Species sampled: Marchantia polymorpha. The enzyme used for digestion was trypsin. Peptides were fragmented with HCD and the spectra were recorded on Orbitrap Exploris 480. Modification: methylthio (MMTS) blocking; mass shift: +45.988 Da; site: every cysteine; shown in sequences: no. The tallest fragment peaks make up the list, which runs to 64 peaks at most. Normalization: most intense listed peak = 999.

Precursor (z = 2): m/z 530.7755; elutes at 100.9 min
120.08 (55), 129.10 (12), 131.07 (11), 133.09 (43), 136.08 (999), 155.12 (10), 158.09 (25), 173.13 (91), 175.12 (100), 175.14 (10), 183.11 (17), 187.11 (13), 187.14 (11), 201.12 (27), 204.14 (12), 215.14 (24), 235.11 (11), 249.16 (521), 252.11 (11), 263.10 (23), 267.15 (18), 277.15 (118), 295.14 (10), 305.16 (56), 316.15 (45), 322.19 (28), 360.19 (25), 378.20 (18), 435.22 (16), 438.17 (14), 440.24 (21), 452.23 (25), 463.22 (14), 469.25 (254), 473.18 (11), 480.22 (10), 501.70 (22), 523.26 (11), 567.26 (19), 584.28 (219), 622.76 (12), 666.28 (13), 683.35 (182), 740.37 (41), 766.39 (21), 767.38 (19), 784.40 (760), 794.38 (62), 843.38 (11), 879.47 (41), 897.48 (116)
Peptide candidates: {"YLTVDFFR": 0.99}
Mods: none; Calculated monoisotopic mass: 1059.5389 Da; Mass error: -2.3 ppm; Intensity explained: 92%; Backbone bonds with an ion: 7 of 7; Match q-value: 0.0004; Peptide ends: one end was not made by the enzyme
What each peak is:
120.08 55 immonium F
129.10 12 none
131.07 11 none
133.09 43 none
136.08 999 immonium Y
155.12 10 none
158.09 25 y1-NH3
173.13 91 internal TV-CO
175.12 100 y1
175.14 10 none
183.11 17 internal TV-H2O
187.11 13 none
187.14 11 internal LT-CO
201.12 27 internal TV
204.14 12 none
215.14 24 internal LT
235.11 11 internal DF-CO
249.16 521 a2
252.11 11 none
263.10 23 internal DF
267.15 18 internal FF-CO
277.15 118 b2
295.14 10 internal FF
305.16 56 y2-NH3
316.15 45 internal TVD
322.19 28 y2
360.19 25 b3-H2O
378.20 18 b3
435.22 16 none
438.17 14 none
440.24 21 y7-H2O(2+)
452.23 25 y3-NH3
463.22 14 internal TVDF
469.25 254 y3
473.18 11 none
480.22 10 none
501.70 22 none
523.26 11 none
567.26 19 y4-NH3
584.28 219 y4
622.76 12 none
666.28 13 none
683.35 182 y5
740.37 41 none
766.39 21 y6-H2O
767.38 19 y6-NH3
784.40 760 y6
794.38 62 none
843.38 11 none
879.47 41 y7-H2O
897.48 116 y7